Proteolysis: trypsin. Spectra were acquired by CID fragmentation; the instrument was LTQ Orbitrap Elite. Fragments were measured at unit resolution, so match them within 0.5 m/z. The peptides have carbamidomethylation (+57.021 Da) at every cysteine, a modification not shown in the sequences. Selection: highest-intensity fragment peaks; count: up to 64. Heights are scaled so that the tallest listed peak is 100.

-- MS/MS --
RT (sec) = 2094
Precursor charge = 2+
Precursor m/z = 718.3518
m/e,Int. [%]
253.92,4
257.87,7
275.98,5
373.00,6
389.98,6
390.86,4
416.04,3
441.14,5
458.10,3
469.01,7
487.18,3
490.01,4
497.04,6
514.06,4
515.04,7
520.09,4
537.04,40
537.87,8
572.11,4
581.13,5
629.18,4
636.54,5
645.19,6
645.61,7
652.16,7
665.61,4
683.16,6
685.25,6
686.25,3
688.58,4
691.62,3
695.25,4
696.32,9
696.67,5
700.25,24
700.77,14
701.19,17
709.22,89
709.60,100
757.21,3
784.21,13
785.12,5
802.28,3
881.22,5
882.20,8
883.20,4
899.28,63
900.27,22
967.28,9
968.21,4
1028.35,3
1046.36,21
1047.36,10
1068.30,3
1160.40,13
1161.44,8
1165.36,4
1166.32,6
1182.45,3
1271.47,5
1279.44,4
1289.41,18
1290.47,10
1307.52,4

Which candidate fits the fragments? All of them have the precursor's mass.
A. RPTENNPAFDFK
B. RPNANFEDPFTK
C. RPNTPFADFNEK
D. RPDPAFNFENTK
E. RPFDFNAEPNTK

C: RPNTPFADFNEK.

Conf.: very high
Explained peaks:
- precursor-H2O++, 709.60
- b8, 899.28
- y4, 537.04
- b8 isotope, 900.27
- b9, 1046.36
- b11, 1289.41
- b7, 784.21
- b10, 1160.40
- b11 isotope, 1290.47
- b9 isotope, 1047.36
- b6-NH3, 696.32
- y8, 967.28
- y4 isotope, 537.87
- b10 isotope, 1161.44
- b8-NH3, 882.20
- y5, 652.16
- b4, 469.01
- y3-NH3, 373.00
- y3, 389.98
- a6, 685.25
- b8-H2O, 881.22
- a4, 441.14
- y2, 275.98
- b11-H2O, 1271.47
- b7 isotope, 785.12
- y4-NH3, 520.09
- y11, 1279.44
- y10-NH3, 1165.36
- b8-NH3 isotope, 883.20
- b6-H2O, 695.25
- y8 isotope, 968.21
- b2, 253.92
- y9, 1068.30
- y10, 1182.45
- b9-H2O, 1028.35